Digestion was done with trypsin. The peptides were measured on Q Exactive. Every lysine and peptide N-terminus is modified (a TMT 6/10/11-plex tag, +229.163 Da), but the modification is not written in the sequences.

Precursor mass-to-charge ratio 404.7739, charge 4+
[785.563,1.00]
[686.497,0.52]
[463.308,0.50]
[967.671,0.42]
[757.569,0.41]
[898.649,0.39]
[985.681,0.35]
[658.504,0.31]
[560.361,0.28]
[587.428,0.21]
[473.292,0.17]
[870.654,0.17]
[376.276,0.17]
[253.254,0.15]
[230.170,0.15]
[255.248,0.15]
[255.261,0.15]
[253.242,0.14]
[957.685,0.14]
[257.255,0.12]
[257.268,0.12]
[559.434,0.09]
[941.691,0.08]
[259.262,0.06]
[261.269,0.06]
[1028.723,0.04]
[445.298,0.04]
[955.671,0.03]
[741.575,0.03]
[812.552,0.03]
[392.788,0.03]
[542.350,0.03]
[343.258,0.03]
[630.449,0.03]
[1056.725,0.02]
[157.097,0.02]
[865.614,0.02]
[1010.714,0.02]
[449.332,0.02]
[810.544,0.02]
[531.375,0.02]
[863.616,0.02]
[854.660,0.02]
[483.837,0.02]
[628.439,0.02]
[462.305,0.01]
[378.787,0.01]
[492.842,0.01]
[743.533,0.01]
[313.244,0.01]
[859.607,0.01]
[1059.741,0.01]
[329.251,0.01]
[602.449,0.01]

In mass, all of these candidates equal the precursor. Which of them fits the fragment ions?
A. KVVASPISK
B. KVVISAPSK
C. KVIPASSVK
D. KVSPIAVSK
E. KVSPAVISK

Candidate B, KVVISAPSK.

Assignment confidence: 99%
Fragment matches:
m/z 785.56: b3
m/z 686.50: b2
m/z 463.31: y2
m/z 967.67: b5-H2O
m/z 757.57: a3
m/z 898.65: b4
m/z 985.68: b5
m/z 658.50: a2
m/z 560.36: y3
m/z 587.43: b1
m/z 870.65: a4
m/z 376.28: y1
m/z 230.17: cleaved tag
m/z 957.69: a5
m/z 559.43: a1
m/z 1028.72: a6
m/z 445.30: y2-H2O
m/z 542.35: y3-H2O
m/z 1056.73: b6